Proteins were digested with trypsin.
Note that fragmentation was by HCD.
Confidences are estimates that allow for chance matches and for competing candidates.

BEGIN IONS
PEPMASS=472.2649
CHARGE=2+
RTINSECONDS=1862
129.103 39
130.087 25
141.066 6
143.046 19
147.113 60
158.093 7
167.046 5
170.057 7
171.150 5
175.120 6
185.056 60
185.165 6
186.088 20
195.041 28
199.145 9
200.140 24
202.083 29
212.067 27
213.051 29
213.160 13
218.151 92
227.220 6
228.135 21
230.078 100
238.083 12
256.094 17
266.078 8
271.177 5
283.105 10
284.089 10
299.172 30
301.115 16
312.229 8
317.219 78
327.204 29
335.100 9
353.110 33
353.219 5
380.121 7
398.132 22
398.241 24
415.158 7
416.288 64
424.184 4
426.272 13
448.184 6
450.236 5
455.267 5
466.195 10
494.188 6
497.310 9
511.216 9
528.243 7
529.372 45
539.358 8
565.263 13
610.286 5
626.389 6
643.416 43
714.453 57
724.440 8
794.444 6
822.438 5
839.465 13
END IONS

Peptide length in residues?
9 residues.

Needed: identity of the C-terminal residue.
K = lysine.

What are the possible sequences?
DNANIVVAK
Conf.: 0.99
Alternatives: nothing close

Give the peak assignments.
y1-H2O at 129.103, y1-NH3 at 130.087, y1 at 147.113, internal NA-CO at 158.093, internal VV-CO at 171.150, internal IV-CO at 185.165, internal NA at 186.088, internal VV at 199.145, y2-H2O at 200.140, a2 at 202.083, b2-H2O at 212.067, b2-NH3 at 213.051, internal IV at 213.160, y2 at 218.151, internal NI at 228.135, b2 at 230.078, b3-H2O at 283.105, b3-NH3 at 284.089, internal ANI at 299.172, b3 at 301.115, internal IVV at 312.229, y3 at 317.219, internal NIV at 327.204, b4-NH3 at 398.132, internal ANIV at 398.241, b4 at 415.158, y4 at 416.288, internal NIVV at 426.272, b5-NH3 at 511.216, b5 at 528.243, y5 at 529.372, b6-NH3 at 610.286, y6-NH3 at 626.389, y6 at 643.416, y7 at 714.453

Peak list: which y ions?
y1, y2, y3, y4, y5, y6 and y7.

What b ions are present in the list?
b2, b3, b4 and b5.